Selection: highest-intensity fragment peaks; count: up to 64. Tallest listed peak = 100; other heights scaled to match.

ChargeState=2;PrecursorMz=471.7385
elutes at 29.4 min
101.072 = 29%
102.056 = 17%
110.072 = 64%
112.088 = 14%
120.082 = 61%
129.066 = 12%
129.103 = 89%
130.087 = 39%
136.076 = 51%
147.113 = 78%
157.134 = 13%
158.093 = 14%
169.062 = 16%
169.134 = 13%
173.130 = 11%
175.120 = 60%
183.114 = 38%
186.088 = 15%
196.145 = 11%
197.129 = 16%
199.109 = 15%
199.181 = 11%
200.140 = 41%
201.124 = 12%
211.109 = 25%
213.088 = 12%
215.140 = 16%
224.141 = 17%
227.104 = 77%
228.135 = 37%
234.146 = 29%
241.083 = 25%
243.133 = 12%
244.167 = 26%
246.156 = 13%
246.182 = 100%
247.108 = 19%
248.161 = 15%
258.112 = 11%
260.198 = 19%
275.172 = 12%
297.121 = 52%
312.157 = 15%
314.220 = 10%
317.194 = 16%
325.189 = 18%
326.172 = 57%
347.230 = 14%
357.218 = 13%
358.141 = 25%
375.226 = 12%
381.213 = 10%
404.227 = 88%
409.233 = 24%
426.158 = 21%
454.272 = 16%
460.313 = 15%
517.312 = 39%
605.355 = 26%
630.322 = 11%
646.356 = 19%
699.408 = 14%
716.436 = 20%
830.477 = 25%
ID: (-17.03)-QGQELSAAR
Probability: 0.99
Next best: none in contention
Calculated monoisotopic mass: 941.4567 Da
Share of listed intensity explained: 23%
Backbone bonds with an ion: 7 of 8
Source protein: UBX domain-containing protein 1 (UBXN1, Q04323)
Organism: Homo sapiens
Measured neutral mass: 941.462 Da
Residues the ladder does not order: Q1-G2
Fragment matches:
101.072 = 29% [imm(Q)]
102.056 = 17% [imm(E)]
110.072 = 64% [?]
112.088 = 14% [imm(R-NH3)]
120.082 = 61% [?]
129.066 = 12% [?]
129.103 = 89% [?]
130.087 = 39% [?]
136.076 = 51% [?]
147.113 = 78% [?]
157.134 = 13% [?]
158.093 = 14% [y1-NH3]
169.062 = 16% [b2]
169.134 = 13% [?]
173.130 = 11% [?]
175.120 = 60% [y1]
183.114 = 38% [?]
186.088 = 15% [?]
196.145 = 11% [?]
197.129 = 16% [?]
199.109 = 15% [?]
199.181 = 11% [?]
200.140 = 41% [?]
201.124 = 12% [?]
211.109 = 25% [?]
213.088 = 12% [?]
215.140 = 16% [?]
224.141 = 17% [?]
227.104 = 77% [?]
228.135 = 37% [?]
234.146 = 29% [?]
241.083 = 25% [?]
243.133 = 12% [?]
244.167 = 26% [?]
246.156 = 13% [y2]
246.182 = 100% [?]
247.108 = 19% [?]
248.161 = 15% [?]
258.112 = 11% [?]
260.198 = 19% [?]
275.172 = 12% [?]
297.121 = 52% [b3]
312.157 = 15% [?]
314.220 = 10% [?]
317.194 = 16% [y3]
325.189 = 18% [?]
326.172 = 57% [?]
347.230 = 14% [?]
357.218 = 13% [?]
358.141 = 25% [?]
375.226 = 12% [?]
381.213 = 10% [?]
404.227 = 88% [y4]
409.233 = 24% [?]
426.158 = 21% [b4]
454.272 = 16% [?]
460.313 = 15% [?]
517.312 = 39% [y5]
605.355 = 26% [?]
630.322 = 11% [?]
646.356 = 19% [y6]
699.408 = 14% [?]
716.436 = 20% [?]
830.477 = 25% [?]

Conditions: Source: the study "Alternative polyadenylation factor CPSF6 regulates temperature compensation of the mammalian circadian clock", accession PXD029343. Sample species: Homo sapiens. Sample details: strain: U-2 OS; material: cells. Digestion was done with trypsin. Instrument used: Q Exactive HF. Fragmentation used: HCD.